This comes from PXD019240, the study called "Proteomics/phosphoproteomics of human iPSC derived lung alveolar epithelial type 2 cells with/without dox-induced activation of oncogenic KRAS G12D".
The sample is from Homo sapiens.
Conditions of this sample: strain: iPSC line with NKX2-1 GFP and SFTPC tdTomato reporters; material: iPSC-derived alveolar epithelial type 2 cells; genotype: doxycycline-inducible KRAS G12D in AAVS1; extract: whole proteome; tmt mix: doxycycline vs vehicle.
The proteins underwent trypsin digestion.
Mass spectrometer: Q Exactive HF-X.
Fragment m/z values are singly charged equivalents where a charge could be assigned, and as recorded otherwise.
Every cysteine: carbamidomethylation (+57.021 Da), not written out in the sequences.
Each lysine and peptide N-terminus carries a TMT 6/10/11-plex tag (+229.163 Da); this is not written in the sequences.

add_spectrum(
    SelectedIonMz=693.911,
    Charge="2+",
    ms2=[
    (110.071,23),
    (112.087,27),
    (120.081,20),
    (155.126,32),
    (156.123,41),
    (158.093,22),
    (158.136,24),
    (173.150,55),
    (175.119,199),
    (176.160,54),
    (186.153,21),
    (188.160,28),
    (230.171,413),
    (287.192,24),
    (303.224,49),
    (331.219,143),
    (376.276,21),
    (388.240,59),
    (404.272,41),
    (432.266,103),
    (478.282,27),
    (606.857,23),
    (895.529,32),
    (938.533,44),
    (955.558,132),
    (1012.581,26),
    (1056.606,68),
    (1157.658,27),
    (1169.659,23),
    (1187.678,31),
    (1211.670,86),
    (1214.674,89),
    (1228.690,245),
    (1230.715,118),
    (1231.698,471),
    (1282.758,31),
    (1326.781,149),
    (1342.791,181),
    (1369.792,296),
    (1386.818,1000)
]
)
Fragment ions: 112.087 (imm(R-NH3)), 158.093 (y1-NH3), 175.119 (y1), 230.171 (intact tag), 303.224 (a1), 331.219 (b1), 404.272 (a2), 432.266 (b2), 478.282 (y5 2+), 606.857 (b6 2+), 938.533 (y5-NH3), 955.558 (y5), 1056.606 (y6), 1386.818 (precursor)
Candidates:
- TTPYYKR (prob. 0.80)